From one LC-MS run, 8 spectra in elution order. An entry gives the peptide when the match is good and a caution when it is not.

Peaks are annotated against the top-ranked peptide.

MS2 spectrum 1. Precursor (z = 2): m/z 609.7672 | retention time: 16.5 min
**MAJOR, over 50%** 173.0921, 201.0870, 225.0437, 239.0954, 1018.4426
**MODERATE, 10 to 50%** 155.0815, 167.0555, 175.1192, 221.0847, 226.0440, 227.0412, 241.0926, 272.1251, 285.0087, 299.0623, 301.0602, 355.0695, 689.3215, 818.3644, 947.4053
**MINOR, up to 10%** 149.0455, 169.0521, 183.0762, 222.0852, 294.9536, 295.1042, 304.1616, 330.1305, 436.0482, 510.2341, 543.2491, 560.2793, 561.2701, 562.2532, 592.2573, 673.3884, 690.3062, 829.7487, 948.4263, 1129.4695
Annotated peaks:
173.0921,a2
175.1192,y1
183.0762,b2-H2O
201.0870,b2
272.1251,b3
304.1616,y2
330.1305,int EAE
543.2491,y4-NH3
560.2793,y4
689.3215,y5
818.3644,y6
947.4053,y7
1018.4426,y8
1129.4695,y9-H2O
Sequences that fit:
1. AEAEQ[+0.9840]Q[+0.9840]QQER (confidence 80%)
2. AEAEQ[+0.9840]QQ[+0.9840]QER (confidence 5%)
3. AEAEQ[+0.9840]QQQ[+0.9840]ER (confidence 5%)
Too few site-determining ions to place the modification firmly.

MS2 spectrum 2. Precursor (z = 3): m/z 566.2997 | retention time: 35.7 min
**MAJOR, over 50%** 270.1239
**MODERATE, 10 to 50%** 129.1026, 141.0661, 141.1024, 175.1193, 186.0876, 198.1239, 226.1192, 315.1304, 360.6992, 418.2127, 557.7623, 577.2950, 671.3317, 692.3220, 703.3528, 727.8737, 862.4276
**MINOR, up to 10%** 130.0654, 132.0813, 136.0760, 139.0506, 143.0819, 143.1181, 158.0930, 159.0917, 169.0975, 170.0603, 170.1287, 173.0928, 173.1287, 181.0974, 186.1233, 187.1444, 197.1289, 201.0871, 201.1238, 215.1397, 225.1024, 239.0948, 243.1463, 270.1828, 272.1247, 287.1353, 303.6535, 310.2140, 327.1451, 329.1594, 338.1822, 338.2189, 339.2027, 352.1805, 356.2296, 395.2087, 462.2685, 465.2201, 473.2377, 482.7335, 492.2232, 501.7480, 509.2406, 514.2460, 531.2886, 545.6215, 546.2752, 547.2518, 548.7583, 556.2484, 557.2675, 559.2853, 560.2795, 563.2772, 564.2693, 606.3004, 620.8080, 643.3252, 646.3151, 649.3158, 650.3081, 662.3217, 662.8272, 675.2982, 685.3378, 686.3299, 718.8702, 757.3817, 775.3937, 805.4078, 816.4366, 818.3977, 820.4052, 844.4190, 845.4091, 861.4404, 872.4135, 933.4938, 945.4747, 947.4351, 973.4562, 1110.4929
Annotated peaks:
136.0760,imm(Y)
158.0930,y1-NH3
175.1193,y1
226.1192,b2-NH3
243.1463,b2
329.1594,int DRG
338.2189,b3-H2O
339.2027,b3-NH3
356.2296,b3
360.6992,y6++
418.2127,y7++
482.7335,y8++
564.2693,y9++
620.8080,y10++
662.3217,y11-H2O++
662.8272,y11-H2O++ iso1
671.3317,y11++
718.8702,y12-H2O++
727.8737,y12++
818.3977,y7-NH3
947.4351,y8-NH3
1110.4929,y9-NH3
Sequences that fit:
1. GK[+57.0215]ITLYEDRGFQGR (confidence 60%)
2. [+57.0215]-GKITLYEDRGFQGR (confidence 10%)
Too few site-determining ions to place the modification firmly.

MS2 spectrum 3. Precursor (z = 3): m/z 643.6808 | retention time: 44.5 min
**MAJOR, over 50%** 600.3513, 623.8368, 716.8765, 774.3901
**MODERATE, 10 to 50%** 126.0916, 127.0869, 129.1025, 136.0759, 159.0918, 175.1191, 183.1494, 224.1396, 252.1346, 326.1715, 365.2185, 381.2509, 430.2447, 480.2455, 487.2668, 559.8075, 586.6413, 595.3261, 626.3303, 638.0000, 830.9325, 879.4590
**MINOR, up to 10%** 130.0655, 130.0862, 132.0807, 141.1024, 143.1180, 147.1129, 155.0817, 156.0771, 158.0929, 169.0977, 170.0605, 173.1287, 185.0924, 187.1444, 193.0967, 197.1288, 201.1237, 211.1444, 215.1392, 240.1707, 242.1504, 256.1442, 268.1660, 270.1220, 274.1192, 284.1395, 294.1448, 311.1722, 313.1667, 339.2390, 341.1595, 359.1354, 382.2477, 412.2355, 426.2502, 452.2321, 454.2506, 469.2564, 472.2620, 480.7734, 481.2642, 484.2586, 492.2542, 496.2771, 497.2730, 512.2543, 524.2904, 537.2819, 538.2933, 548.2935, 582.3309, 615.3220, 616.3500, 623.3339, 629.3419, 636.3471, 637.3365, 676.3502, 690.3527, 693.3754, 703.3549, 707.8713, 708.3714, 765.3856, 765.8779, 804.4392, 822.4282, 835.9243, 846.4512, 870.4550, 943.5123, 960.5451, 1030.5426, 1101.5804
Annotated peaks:
141.1024,int PA-CO
158.0929,y1-NH3
159.0918,imm(W)
169.0977,int PA
175.1191,y1
183.1494,int PI-CO
185.0924,int SP
211.1444,int PI
252.1346,b2-NH3
268.1660,int PAV
326.1715,int PID
359.1354,int DWG
365.2185,b3-NH3
382.2477,b3
472.2620,y8-NH3++
480.2455,b4-NH3
480.7734,y8++
497.2730,b4
512.2543,int PIDW
524.2904,y9++
548.2935,y4-NH3
559.8075,y10++
586.6413,y16+++
595.3261,y11++
615.3220,y12-NH3++
623.8368,y12++
638.0000,p-NH3+++
676.3502,y5-NH3
693.3754,y5
707.8713,y13-H2O++
716.8765,y13++
765.3856,y14-H2O++
765.8779,y14-NH3++
774.3901,y14++
830.9325,y15++
846.4512,y7-NH3
870.4550,y16-H2O++
879.4590,y16++
943.5123,y8-NH3
960.5451,y8
1030.5426,y9-NH3
1101.5804,y10-NH3
Sequences that fit:
1. K[+43.0058]PIDWGAASPAVQSFRR (confidence 85%)

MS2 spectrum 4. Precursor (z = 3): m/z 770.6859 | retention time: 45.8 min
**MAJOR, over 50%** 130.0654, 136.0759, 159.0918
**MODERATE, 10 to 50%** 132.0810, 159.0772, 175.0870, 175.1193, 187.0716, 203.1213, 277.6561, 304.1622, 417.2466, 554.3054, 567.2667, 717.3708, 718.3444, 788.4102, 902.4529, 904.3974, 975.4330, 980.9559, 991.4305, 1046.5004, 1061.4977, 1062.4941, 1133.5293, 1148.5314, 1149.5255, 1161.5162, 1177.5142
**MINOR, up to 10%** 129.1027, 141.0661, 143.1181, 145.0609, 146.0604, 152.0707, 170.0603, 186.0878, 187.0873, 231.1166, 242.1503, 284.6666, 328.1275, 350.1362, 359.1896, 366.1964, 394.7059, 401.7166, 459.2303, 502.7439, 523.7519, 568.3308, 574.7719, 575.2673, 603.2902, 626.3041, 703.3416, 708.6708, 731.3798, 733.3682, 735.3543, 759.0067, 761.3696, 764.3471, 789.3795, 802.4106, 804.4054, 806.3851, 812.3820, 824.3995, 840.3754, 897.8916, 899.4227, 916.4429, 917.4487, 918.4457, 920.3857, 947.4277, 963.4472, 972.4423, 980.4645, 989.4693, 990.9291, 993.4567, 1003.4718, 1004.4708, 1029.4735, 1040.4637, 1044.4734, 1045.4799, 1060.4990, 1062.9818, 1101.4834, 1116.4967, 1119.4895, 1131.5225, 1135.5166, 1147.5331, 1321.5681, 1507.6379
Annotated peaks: nothing assigned
Sequences that fit: not identified

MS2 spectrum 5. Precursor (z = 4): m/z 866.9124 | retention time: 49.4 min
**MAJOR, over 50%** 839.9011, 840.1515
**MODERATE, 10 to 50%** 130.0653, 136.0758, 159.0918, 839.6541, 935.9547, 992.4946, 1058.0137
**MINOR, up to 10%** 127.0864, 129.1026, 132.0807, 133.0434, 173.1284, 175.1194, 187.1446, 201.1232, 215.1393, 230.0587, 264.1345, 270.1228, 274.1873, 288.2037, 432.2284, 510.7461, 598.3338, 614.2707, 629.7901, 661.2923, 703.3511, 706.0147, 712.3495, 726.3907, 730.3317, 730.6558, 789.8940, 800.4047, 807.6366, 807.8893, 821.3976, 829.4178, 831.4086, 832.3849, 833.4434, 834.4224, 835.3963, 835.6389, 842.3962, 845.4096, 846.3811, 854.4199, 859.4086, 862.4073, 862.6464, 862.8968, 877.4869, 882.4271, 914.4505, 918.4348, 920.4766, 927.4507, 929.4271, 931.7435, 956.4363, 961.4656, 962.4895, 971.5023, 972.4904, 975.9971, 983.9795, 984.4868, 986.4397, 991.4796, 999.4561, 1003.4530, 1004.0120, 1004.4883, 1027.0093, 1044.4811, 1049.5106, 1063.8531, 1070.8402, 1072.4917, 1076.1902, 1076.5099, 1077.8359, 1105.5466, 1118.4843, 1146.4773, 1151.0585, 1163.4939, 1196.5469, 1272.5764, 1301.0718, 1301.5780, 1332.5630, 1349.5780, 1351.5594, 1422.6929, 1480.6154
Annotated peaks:
133.0434,a1
136.0758,imm(Y)
159.0918,imm(W)
175.1194,y1
288.2037,y2
432.2284,y6++
598.3338,y4
614.2707,b5-NH3
712.3495,b6-H2O
726.3907,y5
789.8940,y12++
845.4096,y13-H2O++
854.4199,y13++
859.4086,b7
862.4073,p-NH3++++
920.4766,y7
927.4507,y14-NH3++
929.4271,b8-NH3
935.9547,y14++
983.9795,y15-NH3++
984.4868,y15-NH3++ iso1
986.4397,b9-NH3
992.4946,y15++
1003.4530,b9
1049.5106,y16-NH3++
1058.0137,y16++
1063.8531,y25+++
1118.4843,b18-NH3++
1146.4773,b10-NH3
1151.0585,y17++
1163.4939,b10
1272.5764,b20++
1301.0718,b21++
1301.5780,b21++ iso1
1332.5630,b11-NH3
1349.5780,b11
1422.6929,y11
1480.6154,b12
Sequences that fit:
1. C[+57.0215]NSIRVESGC[+57.0215]WMIYERPNYQGHQYFLR as its M+1 isotope (confidence 99%)

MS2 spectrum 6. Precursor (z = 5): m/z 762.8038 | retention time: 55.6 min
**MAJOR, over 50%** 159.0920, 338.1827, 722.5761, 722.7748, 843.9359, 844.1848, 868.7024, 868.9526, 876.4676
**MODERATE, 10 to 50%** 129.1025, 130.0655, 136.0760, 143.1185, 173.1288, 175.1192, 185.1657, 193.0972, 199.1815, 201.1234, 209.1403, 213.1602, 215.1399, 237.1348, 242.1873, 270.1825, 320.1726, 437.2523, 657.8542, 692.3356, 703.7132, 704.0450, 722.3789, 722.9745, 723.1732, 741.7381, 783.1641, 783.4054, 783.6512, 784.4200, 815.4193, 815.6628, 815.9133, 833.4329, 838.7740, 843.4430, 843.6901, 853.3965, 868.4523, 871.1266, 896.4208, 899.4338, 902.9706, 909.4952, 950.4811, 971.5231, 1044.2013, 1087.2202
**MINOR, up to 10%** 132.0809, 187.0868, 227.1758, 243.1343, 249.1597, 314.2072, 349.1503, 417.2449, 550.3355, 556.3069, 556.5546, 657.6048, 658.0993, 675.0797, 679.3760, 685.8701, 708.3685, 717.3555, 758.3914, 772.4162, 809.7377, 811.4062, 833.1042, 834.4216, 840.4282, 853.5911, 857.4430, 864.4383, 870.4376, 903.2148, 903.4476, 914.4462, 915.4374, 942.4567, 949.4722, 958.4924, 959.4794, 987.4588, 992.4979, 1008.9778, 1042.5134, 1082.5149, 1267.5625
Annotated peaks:
136.0760,imm(Y)
159.0920,imm(W)
173.1288,a2
175.1192,y1
201.1234,b2
320.1726,b3-H2O
338.1827,b3
437.2523,b4
550.3355,b5
679.3760,b6
692.3356,y5
703.7132,y16+++
704.0450,y16+++ iso1
722.3789,y28^5
722.5761,y28^5 iso1
722.7748,y28^5 iso2
722.9745,y28^5 iso3
784.4200,y18+++
838.7740,y19+++
876.4676,y20+++
896.4208,b8
909.4952,y21+++
971.5231,y22+++
1082.5149,b9
Sequences that fit:
1. SLHVLEGC[+57.0215]WVLYELPNYRGRQYLLRPQEYR as its M+2 isotope (confidence 85%)

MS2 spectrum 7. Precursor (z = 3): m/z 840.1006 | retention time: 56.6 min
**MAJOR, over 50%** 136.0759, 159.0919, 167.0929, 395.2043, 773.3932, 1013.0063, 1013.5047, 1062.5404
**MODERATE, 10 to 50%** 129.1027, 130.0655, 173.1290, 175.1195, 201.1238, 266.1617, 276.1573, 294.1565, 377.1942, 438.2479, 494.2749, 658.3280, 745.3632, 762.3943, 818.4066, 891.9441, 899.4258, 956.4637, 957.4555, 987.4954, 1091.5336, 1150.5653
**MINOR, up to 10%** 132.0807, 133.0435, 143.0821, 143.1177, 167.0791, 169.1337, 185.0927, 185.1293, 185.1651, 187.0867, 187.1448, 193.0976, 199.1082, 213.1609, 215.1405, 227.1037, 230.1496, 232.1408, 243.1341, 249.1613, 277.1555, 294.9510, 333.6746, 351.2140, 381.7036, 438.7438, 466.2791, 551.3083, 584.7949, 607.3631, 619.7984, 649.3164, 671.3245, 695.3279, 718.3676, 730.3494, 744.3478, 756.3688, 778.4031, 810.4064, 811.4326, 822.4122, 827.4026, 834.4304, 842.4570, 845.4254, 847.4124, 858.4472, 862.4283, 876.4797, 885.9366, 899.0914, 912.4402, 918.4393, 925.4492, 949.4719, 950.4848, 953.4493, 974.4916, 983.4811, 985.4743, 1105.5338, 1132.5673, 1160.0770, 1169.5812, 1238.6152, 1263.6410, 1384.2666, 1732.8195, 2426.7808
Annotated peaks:
133.0435,imm(C(cam))
136.0759,imm(Y)
159.0919,imm(W)
173.1290,a2
175.1195,y1
185.1651,int VL-CO
201.1238,b2
213.1609,int VL
215.1405,int LE-CO
232.1408,y2
243.1341,int LE
249.1613,int LY-CO
266.1617,int H[+57.0215]V-CO
276.1573,y4++
277.1555,int LY
294.1565,int H[+57.0215]V
377.1942,b3-H2O
381.7036,y6++
395.2043,b3
438.2479,y7++
466.2791,a4
494.2749,b4
551.3083,y4
607.3631,b5
619.7984,b10++
762.3943,y6
773.3932,y18+++
834.4304,p-NH3+++
891.9441,y14++
953.4493,b8
956.4637,y15++
987.4954,y8-NH3
1013.0063,y16++
1013.5047,y16++ iso1
1062.5404,y17++
1150.5653,y9-NH3
1238.6152,b10
1263.6410,y10-NH3
Sequences that fit:
1. SLH[+57.0215]VLEGC[+57.0215]WVLYELPNYRGR (confidence 85%)

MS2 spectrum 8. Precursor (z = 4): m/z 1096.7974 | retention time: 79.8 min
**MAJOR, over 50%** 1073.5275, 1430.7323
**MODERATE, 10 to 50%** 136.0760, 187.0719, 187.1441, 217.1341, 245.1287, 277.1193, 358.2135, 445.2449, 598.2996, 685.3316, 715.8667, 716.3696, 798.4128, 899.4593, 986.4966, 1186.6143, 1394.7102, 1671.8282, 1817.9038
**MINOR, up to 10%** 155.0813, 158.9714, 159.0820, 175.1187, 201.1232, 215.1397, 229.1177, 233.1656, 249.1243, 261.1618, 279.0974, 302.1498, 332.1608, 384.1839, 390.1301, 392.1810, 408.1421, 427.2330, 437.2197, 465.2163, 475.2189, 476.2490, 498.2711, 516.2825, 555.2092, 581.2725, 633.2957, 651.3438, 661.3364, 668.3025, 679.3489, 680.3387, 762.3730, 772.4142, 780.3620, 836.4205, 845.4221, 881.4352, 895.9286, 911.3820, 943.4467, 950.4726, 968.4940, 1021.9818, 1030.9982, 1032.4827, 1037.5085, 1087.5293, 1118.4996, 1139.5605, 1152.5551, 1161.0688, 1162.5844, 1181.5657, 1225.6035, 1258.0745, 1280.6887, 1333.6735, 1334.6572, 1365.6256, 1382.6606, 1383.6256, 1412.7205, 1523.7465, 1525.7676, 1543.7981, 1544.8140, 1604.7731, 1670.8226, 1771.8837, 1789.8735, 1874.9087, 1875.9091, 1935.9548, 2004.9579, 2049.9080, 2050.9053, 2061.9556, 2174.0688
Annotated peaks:
136.0760,imm(Y)
155.0813,int GP
175.1187,y1
187.0719,int GE
187.1441,a2
201.1232,int LS
215.1397,b2
217.1341,int PF-CO
229.1177,int DL
233.1656,int LF-CO
245.1287,int PF
249.1243,int Q[+0.9840]F-CO
261.1618,int LF
277.1193,int Q[+0.9840]F
279.0974,int YD
302.1498,int GPF
358.2135,int LPF
390.1301,int EYD-H2O
392.1810,int YDL
408.1421,int EYD
445.2449,int PFLS
465.2163,int GPFY
498.2711,b5-H2O
516.2825,b5
555.2092,int FEYD
581.2725,y4-NH3
598.2996,y4
661.3364,b6-H2O
668.3025,y5-NH3
679.3489,b6
685.3316,y5
715.8667,y12++
716.3696,int PSRLFD
762.3730,b13++
772.4142,y13++
798.4128,y6
845.4221,b8-H2O
899.4593,y7
968.4940,y8-H2O
986.4966,y8
1021.9818,b18-H2O++
1030.9982,b18++
1073.5275,y9
1087.5293,b19++
1152.5551,b20-NH3++
1161.0688,b20++
1162.5844,y19++
1186.6143,y10
1225.6035,b21++
1333.6735,y11
1394.7102,b12
1412.7205,y12-H2O
1430.7323,y12
1523.7465,b13
1543.7981,y13
1544.8140,y13 iso1
1670.8226,b14
1671.8282,b14 iso1
1817.9038,b15
1874.9087,b16
1875.9091,b16 iso1
2174.0688,b19
Sequences that fit:
1. TLGPFYPSRLFDQ[+0.9840]FFGEGLFEYDLLPFLSSTISPYYR (confidence 98%)

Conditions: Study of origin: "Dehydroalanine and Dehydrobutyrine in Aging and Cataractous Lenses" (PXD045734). The material is from Homo sapiens. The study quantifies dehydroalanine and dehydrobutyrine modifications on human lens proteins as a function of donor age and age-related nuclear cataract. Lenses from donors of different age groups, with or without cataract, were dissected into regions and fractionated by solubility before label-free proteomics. Sample conditions: material: lens fiber cells; extract: urea-insoluble fraction; lens region: outer nucleus. The proteins underwent trypsin digestion. MS/MS on Q Exactive, fragmentation by HCD.